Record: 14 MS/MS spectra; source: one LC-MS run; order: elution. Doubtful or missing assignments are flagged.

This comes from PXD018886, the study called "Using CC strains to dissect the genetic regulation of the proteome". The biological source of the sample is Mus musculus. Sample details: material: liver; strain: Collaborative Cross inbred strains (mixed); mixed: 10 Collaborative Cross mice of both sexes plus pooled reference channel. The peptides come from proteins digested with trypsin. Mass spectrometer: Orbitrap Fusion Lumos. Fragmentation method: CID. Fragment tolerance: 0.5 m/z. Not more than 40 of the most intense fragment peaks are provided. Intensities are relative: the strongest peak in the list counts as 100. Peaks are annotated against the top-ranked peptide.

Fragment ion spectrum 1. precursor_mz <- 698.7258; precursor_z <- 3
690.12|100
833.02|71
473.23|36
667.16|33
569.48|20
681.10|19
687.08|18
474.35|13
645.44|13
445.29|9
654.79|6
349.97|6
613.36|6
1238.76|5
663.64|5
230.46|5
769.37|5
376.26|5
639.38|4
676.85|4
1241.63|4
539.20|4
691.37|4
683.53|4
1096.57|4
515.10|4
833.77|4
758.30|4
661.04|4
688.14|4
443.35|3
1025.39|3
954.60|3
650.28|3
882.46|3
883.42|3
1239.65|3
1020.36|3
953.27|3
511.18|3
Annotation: no assignments
Peptide candidates: unassigned

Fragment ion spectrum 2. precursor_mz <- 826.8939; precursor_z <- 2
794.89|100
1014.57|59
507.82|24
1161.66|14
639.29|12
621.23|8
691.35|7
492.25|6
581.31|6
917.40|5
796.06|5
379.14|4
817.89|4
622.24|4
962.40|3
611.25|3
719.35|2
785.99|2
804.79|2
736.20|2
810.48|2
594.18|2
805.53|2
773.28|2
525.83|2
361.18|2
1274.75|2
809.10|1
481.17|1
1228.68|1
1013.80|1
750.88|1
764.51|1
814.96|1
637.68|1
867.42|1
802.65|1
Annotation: 1014.57: y9; 507.82: y9^2; 1161.66: y10 +F; 581.31: y10^2; 492.25: b2 +[TMT6plex]-MM; 639.29: b3 +F; 621.23: b3-H2O; 611.25: a3; 817.89: prec-H2O^2
Peptide candidates: {"[TMT6plex]-MMFM[Oxidation]SSATAFQR": "90%"}
Mods: a TMT 6/10/11-plex tag on the N-terminus and oxidation on M4; Elemental formula: C68[13C]4H114N17[15N]O20S3; Calculated mass: 1651.7723 Da; Share of listed intensity explained: 46%; Organism: Mus musculus

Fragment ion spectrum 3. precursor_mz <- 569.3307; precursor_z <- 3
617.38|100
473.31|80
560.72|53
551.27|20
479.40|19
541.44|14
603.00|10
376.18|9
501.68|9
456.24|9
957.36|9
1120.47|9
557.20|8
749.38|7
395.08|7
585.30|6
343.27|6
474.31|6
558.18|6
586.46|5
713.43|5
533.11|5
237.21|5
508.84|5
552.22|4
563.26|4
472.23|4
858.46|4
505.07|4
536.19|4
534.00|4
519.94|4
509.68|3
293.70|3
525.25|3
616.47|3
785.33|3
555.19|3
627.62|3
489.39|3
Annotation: 957.36: y8; 479.40: y8^2; 1120.47: y9 +Y; 560.72: y9^2; 617.38: y10^2 +I; 473.31: b2 +[TMT6plex]-SR; 237.21: b2^2; 293.70: b3^2 +I; 749.38: b4 +Y; 501.68: b6^2 +RP; 616.47: b8^2 +QT; 456.24: b2-NH3; 474.31: b2 13C
Peptide candidates: {"[TMT6plex]-SRIYRPQTGSRR": "60%"}

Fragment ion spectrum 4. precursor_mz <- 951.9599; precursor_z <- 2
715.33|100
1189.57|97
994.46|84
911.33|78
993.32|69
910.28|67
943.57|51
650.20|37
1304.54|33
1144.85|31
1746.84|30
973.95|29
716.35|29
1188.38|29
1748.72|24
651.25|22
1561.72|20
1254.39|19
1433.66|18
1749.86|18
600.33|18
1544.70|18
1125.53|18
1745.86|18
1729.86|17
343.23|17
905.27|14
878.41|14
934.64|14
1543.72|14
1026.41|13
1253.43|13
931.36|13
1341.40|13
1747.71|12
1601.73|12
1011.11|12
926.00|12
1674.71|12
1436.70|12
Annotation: 650.20: y5; 910.28: y7 +ME; 1188.38: y9 +YD; 343.23: b1 +[TMT6plex]-L; 600.33: b3 +QE; 715.33: b4 +D; 878.41: b5 +Y; 993.32: b6 +D; 1253.43: b8 +ME; 716.35: b4 13C
Peptide candidates: {"[TMT6plex]-LQEDYDMESLFQR": "99%"}
Mods: a TMT 6/10/11-plex tag on the N-terminus; Elemental formula: C80[13C]4H128N19[15N]O28S; Calculated mass: 1901.9032 Da; Share of listed intensity explained: 33%; Organism: Mus musculus

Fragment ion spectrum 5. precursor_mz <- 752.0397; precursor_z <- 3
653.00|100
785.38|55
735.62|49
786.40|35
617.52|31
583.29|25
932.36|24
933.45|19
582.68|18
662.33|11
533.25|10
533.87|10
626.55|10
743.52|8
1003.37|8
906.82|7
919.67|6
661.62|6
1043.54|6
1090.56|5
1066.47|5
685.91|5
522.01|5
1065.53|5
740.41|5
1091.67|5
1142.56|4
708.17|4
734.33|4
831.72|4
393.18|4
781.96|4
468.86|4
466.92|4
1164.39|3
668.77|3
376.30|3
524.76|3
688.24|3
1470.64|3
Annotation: 688.24: y6; 785.38: y7 +P; 393.18: y7^2; 932.36: y8 +F; 466.92: y8^2; 1003.37: y9 +A; 1090.56: y10 +S; 1065.53: b7; 533.25: b7^2; 1164.39: b8 +V; 582.68: b8^2; 626.55: b9^2 +S; 735.62: b11^2 +AF; 919.67: b15^2; 617.52: b9-H2O^2; 653.00: b10-H2O^2; 786.40: y7 13C; 1091.67: y10 13C
Peptide candidates: {"[TMT6plex]-FNAENMEVSAFPGDVEIR": "90%"}
Mods: a TMT 6/10/11-plex tag on the N-terminus; Elemental formula: C96[13C]4H153N24[15N]O32S; Calculated mass: 2253.0939 Da; Share of listed intensity explained: 72%; Organism: Mus musculus

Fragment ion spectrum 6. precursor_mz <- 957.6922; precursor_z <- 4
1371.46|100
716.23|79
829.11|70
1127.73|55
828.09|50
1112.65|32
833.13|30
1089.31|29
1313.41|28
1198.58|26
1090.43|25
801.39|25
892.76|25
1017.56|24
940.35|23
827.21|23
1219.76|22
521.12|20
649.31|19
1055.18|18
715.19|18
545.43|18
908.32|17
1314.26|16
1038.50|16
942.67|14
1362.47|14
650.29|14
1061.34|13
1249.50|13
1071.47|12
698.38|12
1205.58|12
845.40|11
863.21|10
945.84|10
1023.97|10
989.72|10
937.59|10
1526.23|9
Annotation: 521.12: y4; 649.31: y5 +Q; 863.21: y7 +TL; 1089.31: y9 +PE; 545.43: y9^2; 1362.47: y23^2; 827.21: b12^2; 845.40: y7-H2O; 1071.47: y9-H2O; 1090.43: y9 13C
Peptide candidates: {"[TMT6plex]-M[Oxidation]MLPPEC[Carbamidomethyl]SHLLVEEYM[Oxidation]GDTEDPETLQAQFR": "25%", "[TMT6plex]-MM[Oxidation]LPPEC[Carbamidomethyl]SHLLVEEYM[Oxidation]GDTEDPETLQAQFR": "20%", "[TMT6plex]-M[Oxidation]M[Oxidation]LPPEC[Carbamidomethyl]SHLLVEEYMGDTEDPETLQAQFR": "10%"}

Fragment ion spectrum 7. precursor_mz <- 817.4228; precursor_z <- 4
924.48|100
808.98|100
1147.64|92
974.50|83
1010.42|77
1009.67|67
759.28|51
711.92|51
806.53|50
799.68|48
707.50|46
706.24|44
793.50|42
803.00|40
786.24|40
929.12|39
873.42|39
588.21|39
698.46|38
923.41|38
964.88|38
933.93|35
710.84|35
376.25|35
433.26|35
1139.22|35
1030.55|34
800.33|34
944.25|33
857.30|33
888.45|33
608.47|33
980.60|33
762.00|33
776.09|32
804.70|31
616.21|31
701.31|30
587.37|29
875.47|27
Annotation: no assignments
Peptide candidates: no peptide assigned

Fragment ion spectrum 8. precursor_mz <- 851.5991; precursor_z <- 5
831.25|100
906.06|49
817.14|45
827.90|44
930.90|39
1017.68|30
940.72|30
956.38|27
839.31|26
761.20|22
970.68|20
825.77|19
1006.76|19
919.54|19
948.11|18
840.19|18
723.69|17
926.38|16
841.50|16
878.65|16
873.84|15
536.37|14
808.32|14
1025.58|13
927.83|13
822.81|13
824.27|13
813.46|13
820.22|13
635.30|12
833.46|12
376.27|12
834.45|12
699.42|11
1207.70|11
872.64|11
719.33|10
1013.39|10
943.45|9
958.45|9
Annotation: no assignments
Peptide candidates: unassigned

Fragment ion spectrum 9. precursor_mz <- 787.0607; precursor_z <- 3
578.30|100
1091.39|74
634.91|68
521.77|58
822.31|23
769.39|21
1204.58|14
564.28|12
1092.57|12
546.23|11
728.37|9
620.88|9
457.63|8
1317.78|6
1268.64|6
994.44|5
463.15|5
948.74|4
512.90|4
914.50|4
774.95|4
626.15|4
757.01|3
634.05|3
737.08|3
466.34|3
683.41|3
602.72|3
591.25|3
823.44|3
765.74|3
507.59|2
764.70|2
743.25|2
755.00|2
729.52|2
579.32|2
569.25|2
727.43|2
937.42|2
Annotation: no assignments
Peptide candidates: none found

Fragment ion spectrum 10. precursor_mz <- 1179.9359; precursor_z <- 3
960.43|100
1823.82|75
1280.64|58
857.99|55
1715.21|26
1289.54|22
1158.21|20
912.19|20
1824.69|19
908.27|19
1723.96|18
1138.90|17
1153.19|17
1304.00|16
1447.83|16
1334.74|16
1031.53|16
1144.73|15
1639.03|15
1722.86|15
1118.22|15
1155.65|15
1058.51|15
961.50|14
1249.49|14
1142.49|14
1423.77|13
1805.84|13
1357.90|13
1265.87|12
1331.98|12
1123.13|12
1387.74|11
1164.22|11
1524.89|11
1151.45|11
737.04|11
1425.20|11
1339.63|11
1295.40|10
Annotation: 960.43: y7; 1031.53: y8 +A; 1334.74: y11 +DST; 1447.83: y12 +I; 857.99: y15^2 +PGL; 1722.86: b13; 1823.82: b14 +T; 1289.54: b22^2; 1425.20: b25^2 +PSS; 1805.84: b14-H2O; 1280.64: b22-H2O^2; 961.50: y7 13C; 1723.96: b13 13C; 1824.69: b14 13C
Peptide candidates: {"[TMT6plex]-ESLSMLDLC[Carbamidomethyl]ESDLTPGLIDSTAPSSELAK[TMT6plex]": "90%"}
Mods: a TMT 6/10/11-plex tag on the N-terminus, carbamidomethylation on C9 and a TMT 6/10/11-plex tag on K29; Elemental formula: C145[13C]8H255N33[15N]2O55S2; Calculated mass: 3536.7883 Da; Share of listed intensity explained: 54%; Organism: Mus musculus

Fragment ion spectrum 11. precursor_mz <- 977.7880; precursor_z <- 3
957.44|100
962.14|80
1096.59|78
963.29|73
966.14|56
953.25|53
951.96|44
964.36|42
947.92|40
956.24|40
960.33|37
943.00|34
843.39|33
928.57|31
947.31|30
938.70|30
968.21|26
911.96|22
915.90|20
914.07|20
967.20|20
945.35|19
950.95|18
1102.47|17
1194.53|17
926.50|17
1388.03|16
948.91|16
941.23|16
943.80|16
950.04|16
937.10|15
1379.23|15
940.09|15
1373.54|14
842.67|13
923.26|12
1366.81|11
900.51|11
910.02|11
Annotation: no assignments
Peptide candidates: none found

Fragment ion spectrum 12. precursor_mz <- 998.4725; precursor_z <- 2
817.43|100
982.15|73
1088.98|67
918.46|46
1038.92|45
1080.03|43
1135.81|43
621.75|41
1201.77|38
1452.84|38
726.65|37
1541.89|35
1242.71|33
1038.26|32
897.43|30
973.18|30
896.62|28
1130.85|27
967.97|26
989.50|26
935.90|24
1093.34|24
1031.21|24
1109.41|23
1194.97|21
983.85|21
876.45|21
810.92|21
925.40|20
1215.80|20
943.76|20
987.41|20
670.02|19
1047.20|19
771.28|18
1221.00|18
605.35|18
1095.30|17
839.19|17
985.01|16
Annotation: no assignments
Peptide candidates: unknown

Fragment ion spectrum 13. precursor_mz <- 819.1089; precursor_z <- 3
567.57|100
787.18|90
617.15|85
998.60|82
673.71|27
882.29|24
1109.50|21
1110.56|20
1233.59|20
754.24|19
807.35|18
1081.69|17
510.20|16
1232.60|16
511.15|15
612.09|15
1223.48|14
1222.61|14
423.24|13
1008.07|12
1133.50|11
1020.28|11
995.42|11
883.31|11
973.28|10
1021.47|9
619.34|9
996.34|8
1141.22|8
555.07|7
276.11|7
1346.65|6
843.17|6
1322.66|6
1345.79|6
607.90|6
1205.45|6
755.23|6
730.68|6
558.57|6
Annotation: no assignments
Peptide candidates: unknown

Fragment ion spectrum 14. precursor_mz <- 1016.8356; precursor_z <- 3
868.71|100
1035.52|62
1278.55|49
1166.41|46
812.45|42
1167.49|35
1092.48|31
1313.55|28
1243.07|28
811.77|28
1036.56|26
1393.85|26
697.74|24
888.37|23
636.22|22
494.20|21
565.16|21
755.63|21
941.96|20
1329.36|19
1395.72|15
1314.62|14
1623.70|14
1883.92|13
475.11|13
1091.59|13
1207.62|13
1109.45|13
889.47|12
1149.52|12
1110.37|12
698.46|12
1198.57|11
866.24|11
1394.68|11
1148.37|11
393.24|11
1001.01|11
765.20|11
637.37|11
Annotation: 393.24: y3 +FAR; 494.20: y4 +T; 565.16: y5 +A; 636.22: y6 +A; 765.20: y7 +E; 866.24: y8 +T; 1109.45: y10 +NE; 1166.41: y11 +G; 1313.55: y12 +F; 888.37: b6; 1035.52: b7 +M[Oxidation]; 697.74: b10^2 +PYV; 811.77: b12^2 +DI; 868.71: b13^2 +L; 941.96: b14^2 +F; 1092.48: b17^2 +GNE; 1243.07: b20^2 +TEA; 1278.55: b21^2 +A; 1148.37: y11-H2O; 1149.52: y11-NH3; 637.37: y6 13C; 889.47: b6 13C; 1036.56: b7 13C; 1167.49: y11 13C; 1314.62: y12 13C
Peptide candidates: {"[TMT6plex]-EALMDVM[Oxidation]PYVDILFGNETEAATFAR": "75%", "[TMT6plex]-EALM[Oxidation]DVMPYVDILFGNETEAATFAR": "20%"}
Organism: Mus musculus